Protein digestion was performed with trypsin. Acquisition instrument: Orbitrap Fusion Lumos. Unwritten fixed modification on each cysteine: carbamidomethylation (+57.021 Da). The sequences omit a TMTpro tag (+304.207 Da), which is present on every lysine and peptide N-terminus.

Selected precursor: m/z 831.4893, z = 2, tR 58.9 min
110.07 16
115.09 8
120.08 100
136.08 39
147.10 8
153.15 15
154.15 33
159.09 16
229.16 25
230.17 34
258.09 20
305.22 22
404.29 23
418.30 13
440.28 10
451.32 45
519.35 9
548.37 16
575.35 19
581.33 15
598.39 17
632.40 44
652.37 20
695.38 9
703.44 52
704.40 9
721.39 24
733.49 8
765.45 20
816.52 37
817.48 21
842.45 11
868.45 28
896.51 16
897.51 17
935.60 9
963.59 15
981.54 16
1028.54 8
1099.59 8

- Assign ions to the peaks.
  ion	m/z
y(1) +K	451.32
b(2) +FE	581.33
b(3) +A	652.37
b(4) +I	765.45
F immonium	120.08
tag ion	305.22

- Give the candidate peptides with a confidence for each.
  - FEAIMMALK: 0.99

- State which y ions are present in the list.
  y1.

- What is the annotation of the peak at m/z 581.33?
  At m/z 581.33 the ion is b(2), which denotes the first 2 residues (FE), charge 1+.